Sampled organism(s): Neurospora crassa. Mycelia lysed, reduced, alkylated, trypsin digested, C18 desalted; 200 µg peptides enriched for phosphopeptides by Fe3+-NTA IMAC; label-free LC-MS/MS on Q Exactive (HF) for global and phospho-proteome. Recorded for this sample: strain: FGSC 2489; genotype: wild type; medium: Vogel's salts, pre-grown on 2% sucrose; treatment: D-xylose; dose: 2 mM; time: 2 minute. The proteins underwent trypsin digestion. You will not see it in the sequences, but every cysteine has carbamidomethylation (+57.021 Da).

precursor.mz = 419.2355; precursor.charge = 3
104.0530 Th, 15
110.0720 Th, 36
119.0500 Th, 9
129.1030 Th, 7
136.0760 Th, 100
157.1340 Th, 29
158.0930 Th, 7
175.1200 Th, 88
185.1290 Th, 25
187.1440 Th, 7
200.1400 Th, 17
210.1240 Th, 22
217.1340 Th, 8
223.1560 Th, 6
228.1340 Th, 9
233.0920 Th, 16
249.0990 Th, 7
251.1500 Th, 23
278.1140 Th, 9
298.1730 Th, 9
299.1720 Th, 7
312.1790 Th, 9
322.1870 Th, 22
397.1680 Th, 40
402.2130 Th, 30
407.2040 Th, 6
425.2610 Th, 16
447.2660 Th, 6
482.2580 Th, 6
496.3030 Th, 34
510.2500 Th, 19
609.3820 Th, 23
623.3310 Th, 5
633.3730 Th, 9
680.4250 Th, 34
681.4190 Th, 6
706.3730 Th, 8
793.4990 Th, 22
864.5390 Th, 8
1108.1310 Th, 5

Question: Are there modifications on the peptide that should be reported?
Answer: None.

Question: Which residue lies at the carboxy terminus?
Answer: Arginine, written R.

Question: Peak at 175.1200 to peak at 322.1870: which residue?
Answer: Observed difference: 147.0670. Matching residue: phenylalanine (F). Residue mass: 147.0684.

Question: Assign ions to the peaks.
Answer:
ion	m/z
y1	175.12
y2	322.19
y3(2+)	210.12
y5	633.37
b3	397.17
b4	510.25
b5	623.33
y1-NH3	158.09
y3-NH3	402.21
b6-H2O	706.37
a4	482.26
imm. M	104.05
imm. H	110.07

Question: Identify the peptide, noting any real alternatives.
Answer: {"MQHLLTLPFR": 0.99}